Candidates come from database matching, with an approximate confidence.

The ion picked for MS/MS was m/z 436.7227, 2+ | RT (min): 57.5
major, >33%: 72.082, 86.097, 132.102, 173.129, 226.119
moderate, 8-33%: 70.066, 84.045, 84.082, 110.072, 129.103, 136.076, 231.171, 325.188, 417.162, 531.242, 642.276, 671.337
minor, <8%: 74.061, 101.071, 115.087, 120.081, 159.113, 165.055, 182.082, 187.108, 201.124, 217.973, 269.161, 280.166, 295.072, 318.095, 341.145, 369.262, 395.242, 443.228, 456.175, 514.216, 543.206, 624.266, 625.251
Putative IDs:
#1 VSDDPQVL, probability 0.99
Modified residues: none | Molecular formula: C37H61N9O15 | Precursor error: +2.4 ppm | Intensity explained: 68% | Cleavages seen: 5 of 7 | Protein match: V-type proton ATPase subunit H (ATP6V1H, Q9UI12) | Protein positions: 400-407 | Species: Homo sapiens | Precursor neutral mass: 871.431 Da
Fragment matches: 70.07 [immonium P] | 72.08 [immonium V] | 84.05 [immonium Q-NH3] | 86.10 [immonium L/I] | 101.07 [immonium Q] | 132.10 [y1] | 159.11 [a2] | 187.11 [b2] | 226.12 [internal-PQ] | 231.17 [y2] | 318.10 [internal-SDD] | 325.19 [internal-PQV] | 341.15 [internal-DPQ] | 417.16 [b4] | 456.18 [internal-DDPQ] | 514.22 [b5] | 624.27 [b6-H2O] | 625.25 [b6-NH3] | 642.28 [b6]

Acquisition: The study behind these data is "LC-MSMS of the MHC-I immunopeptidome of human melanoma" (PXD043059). Origin (species): Homo sapiens. Sample conditions: extract: MHC class I immunoprecipitated peptides. Note that the peptides were measured with no protease digestion. MS/MS acquired on orbitrap.